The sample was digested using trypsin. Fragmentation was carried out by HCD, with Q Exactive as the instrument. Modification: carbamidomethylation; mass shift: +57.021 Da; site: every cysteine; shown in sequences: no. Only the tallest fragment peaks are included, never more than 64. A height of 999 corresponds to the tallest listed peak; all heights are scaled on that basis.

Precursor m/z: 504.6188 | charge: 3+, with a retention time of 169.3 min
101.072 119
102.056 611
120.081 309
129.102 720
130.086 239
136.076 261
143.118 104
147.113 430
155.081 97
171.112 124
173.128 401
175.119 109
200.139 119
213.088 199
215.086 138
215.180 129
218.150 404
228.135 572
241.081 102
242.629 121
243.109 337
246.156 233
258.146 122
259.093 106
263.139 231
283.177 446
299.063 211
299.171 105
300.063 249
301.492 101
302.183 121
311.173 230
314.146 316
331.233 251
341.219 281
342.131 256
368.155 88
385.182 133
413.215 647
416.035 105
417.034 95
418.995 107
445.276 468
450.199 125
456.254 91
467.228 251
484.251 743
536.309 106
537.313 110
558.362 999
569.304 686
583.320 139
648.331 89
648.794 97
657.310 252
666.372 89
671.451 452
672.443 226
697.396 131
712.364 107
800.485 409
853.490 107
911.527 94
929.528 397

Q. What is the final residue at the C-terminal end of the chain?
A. Lysine, i.e. K.

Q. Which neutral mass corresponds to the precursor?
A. 1510.835 Da, from (m/z − 1.00728) × 3.

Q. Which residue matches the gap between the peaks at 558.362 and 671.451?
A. Difference 113.089, in line with leucine or isoleucine (L/I) (residue mass 113.084).

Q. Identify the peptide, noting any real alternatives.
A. VANQAVEEILNIAK
Assignment confidence: 0.99
Competing matches: n/a

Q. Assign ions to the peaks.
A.
y5+ 558.36
b5+ 484.25
y1-H2O+ 129.10
b4+ 413.22
immonium E 102.06
y4+ 445.28
y6+ 671.45
y1+ 147.11
y7+ 800.49
y2+ 218.15
y8+ 929.53
internal-ANQ 314.15
internal-ILN 341.22
y3+ 331.23
b5-NH3+ 467.23
y1-NH3+ 130.09
b6+ 583.32
internal-ANQA 385.18
b2+ 171.11
immonium Q 101.07
y2-H2O+ 200.14
b7+ 712.36
internal-QAV 299.17
a2+ 143.12
y8-H2O+ 911.53
a5+ 456.25

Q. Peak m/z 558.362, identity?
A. Assignment for m/z 558.362: y5+, i.e. the last 5 residues (LNIAK), charge 1+.

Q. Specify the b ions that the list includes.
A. b2, b4, b5, b6 and b7.

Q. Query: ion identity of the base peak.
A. m/z 558.362 represents y5+, namely the last 5 residues (LNIAK), charge 1+.

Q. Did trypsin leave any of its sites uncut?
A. None present.